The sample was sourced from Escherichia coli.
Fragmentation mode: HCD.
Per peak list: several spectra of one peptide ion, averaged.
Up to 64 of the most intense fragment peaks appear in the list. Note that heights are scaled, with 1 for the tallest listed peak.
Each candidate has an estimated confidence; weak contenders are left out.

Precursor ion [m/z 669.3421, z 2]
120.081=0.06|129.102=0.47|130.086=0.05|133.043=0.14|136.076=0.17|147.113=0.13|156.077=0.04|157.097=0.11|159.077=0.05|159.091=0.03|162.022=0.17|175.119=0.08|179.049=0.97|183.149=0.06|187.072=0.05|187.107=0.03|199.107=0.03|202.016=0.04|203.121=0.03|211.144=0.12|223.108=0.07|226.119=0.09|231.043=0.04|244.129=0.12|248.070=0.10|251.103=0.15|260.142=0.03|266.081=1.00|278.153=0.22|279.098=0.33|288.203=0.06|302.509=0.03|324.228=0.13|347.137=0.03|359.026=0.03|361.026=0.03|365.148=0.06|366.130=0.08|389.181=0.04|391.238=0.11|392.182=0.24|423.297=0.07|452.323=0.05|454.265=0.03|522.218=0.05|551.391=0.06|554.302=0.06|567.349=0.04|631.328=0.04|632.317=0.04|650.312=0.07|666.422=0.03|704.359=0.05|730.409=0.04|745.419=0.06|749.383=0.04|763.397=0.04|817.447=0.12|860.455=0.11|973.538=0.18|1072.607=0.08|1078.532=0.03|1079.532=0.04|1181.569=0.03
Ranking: {"GVSYDKPIIVSC[Carbamidomethyl]": "99%"}
Modifications: carbamidomethylation on C12 | Elemental formula: C59H96N14O19S | Calculated monoisotopic mass: 1336.6697 Da | Bond coverage: 8 of 11 | From protein: 3-mercaptopyruvate sulfurtransferase (sseA, P31142) | Position in protein: 227-238 | Organism: Escherichia coli
Labelled peaks:
- y1, 179.05
- y2, 266.08
- y3, 365.15
- y10, 1181.57
- b2, 157.10
- b3, 244.13
- b5, 522.22
- b6, 650.31
- b8, 860.46
- b9, 973.54
- b10, 1072.61
- y2-H2O, 248.07
- y3-H2O, 347.14
- b3-H2O, 226.12
- b4-H2O, 389.18
- a2, 129.10
- int(PI-CO), 183.15
- int(VS), 187.11
- int(PI), 211.14
- int(SY-CO), 223.11
- int(SY), 251.10
- int(YD), 279.10
- int(PII), 324.23
- int(SYD), 366.13
- int(PIIV), 423.30
- int(KPII), 452.32
- int(DKPI), 454.27
- imm. C(cam), 133.04
- imm. Y, 136.08